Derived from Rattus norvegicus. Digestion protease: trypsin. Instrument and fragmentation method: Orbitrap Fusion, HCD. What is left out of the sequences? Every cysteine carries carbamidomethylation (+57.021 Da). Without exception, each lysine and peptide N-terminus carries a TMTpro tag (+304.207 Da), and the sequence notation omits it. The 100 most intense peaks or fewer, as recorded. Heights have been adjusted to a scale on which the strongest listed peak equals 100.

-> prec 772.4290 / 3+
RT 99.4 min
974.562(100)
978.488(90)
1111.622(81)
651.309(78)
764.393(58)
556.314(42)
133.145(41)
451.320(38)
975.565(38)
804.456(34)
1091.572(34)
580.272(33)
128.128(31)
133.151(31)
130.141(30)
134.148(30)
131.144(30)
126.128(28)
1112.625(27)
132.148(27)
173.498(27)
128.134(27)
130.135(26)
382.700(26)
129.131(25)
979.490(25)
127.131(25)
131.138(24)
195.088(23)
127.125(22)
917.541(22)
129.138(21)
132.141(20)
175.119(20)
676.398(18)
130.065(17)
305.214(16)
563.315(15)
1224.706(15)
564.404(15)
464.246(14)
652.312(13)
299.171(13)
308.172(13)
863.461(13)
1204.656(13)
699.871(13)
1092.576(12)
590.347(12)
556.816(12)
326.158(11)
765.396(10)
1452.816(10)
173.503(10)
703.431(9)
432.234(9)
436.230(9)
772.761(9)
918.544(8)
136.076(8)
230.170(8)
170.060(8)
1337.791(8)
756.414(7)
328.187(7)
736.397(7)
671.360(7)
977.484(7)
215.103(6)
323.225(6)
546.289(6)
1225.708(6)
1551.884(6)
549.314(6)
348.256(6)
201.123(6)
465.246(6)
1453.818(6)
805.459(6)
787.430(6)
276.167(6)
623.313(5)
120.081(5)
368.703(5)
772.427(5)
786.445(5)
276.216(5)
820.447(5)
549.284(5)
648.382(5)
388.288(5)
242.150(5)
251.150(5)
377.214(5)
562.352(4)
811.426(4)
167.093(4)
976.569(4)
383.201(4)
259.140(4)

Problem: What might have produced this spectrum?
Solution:
- CDAIVDLIHGIQIVSTTR (prob. 99%)

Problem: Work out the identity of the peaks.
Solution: y1+ at 175.12 | y2+ at 276.17 | y3+ at 377.21 | y4+ at 464.25 | y5+ at 563.32 | y6+ at 676.40 | y7+ at 804.46 | y8+ at 917.54 | y9+ at 974.56 | y10+ at 1111.62 | y10++ at 556.31 | y11+ at 1224.71 | y12+ at 1337.79 | y13+ at 1452.82 | y14+ at 1551.88 | b2+ at 580.27 | b3+ at 651.31 | b4+ at 764.39 | b5+ at 863.46 | b6+ at 978.49 | b7+ at 1091.57 | b8+ at 1204.66 | b9++ at 671.36 | b10++ at 699.87 | b11++ at 756.41 | b12++ at 820.45 | y2-NH3+ at 259.14 | y5-NH3+ at 546.29 | y7-H2O+ at 786.45 | y7-NH3+ at 787.43 | a3+ at 623.31 | a4+ at 736.40 | precursor+++ at 772.43 | HG-CO internal at 167.09 | HG internal at 195.09 | VD internal at 215.10 | IQ internal at 242.15 | IH internal at 251.15 | GIQ internal at 299.17 | IHG internal at 308.17 | IVD internal at 328.19 | HGIQ internal at 436.23 | intact tag at 305.21 | reporter at 126.13 | reporter at 127.13 | reporter at 127.13 | reporter at 128.13 | reporter at 128.13 | reporter at 129.13 | reporter at 129.14 | reporter at 130.14 | reporter at 130.14 | reporter at 131.14 | reporter at 131.14 | reporter at 132.14 | reporter at 132.15 | reporter at 133.15 | reporter at 133.15 | reporter at 134.15 | y4+ isotope at 465.25 | y10++ isotope at 556.82 | b3+ isotope at 652.31 | b4+ isotope at 765.40 | precursor+++ isotope at 772.76 | y7+ isotope at 805.46 | y8+ isotope at 918.54 | y9+ isotope at 975.57 | y9+ 2nd isotope at 976.57 | b6+ isotope at 979.49 | b7+ isotope at 1092.58 | y10+ isotope at 1112.63 | y11+ isotope at 1225.71 | y13+ isotope at 1453.82

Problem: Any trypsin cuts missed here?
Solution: Missed cleavages: none.

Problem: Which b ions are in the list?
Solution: b2, b3, b4, b5, b6, b7, b8, b9, b10, b11 and b12.

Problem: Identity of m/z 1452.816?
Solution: You are looking at y13+ at m/z 1452.816, which corresponds to the last 13 residues (DLIHGIQIVSTTR), charge 1+.